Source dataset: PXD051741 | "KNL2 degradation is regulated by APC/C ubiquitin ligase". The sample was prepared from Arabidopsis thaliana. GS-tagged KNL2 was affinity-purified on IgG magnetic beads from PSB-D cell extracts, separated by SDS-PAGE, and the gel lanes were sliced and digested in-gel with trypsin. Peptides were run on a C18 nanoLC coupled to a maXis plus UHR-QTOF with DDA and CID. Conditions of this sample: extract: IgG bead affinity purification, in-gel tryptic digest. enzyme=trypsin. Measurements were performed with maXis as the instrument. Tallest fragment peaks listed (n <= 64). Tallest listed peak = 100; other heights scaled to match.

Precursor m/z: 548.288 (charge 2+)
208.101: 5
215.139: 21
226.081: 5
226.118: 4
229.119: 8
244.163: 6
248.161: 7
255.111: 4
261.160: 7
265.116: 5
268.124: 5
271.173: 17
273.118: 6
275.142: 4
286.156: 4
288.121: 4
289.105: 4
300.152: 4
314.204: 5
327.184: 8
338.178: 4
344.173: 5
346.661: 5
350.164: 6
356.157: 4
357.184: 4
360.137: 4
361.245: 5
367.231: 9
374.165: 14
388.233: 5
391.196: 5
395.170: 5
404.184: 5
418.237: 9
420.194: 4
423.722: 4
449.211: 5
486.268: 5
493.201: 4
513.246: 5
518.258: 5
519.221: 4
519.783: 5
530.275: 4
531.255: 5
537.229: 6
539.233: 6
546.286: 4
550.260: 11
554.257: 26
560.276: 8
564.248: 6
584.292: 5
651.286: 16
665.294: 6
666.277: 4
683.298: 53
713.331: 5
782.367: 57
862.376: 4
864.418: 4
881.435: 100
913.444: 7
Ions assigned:
y3 +TDR	391.196
y4 +Y	554.257
y5 +E	683.298
y6 +V	782.367
y7 +V	881.435
b2 +TI	215.139
b3 +V	314.204
y2-NH3	273.118
y3-NH3	374.165
y4-NH3	537.229
y5-H2O	665.294
y5-NH3	666.277
internal-VE	229.119
internal-YT	265.116
Best match: TIVVEYTDR
ID confidence: almost certain
Modified residues: none; Chemical formula: C48H78N12O17; Bonds covered: 5 of 8; Source protein: Kinetochore protein NDC80 homolog (NDC80, Q9M1G5); Neutral mass: 1094.561 Da